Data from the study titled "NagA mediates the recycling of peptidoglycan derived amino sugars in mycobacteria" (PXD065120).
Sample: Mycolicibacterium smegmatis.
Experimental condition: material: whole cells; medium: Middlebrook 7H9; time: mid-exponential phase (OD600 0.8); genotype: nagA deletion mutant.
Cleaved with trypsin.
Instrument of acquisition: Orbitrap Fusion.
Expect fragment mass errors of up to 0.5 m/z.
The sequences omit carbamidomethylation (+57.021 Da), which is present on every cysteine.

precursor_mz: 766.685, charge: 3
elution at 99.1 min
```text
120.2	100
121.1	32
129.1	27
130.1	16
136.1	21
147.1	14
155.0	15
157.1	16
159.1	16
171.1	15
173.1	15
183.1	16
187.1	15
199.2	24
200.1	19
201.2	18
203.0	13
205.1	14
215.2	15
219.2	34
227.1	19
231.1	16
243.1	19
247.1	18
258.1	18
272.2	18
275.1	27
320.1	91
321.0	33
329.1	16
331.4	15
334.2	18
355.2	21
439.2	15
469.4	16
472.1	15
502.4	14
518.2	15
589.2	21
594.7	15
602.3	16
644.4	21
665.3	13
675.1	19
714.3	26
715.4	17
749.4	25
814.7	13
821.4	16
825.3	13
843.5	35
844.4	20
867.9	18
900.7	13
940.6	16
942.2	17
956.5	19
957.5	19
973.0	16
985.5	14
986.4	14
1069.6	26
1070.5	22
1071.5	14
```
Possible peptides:
#1 DGFVFGEAGAMM(+15.99)IIETEEHAK (toss-up)
#2 DGFVFGEAGAM(+15.99)MIIETEEHAK (toss-up)
Positional isomers that this scan does not fully resolve.
Source protein: 3-oxoacyl-(Acyl-carrier-protein) synthase 1 KasA (kasA, I7FPP0) | Location: 235-255 | Protein's organism: Mycolicibacterium smegmatis
Fragment annotation for the first candidate:
imm(F) 120.2
y1-H2O 129.1
y1 147.1
b2-H2O 155.0
b2 173.1
b3 320.1
y3 355.2
y6 714.3
y7 or b16²⁺ 843.5
y17²⁺ 940.6
y8 956.5
y9 1069.6
y9 M+1 1070.5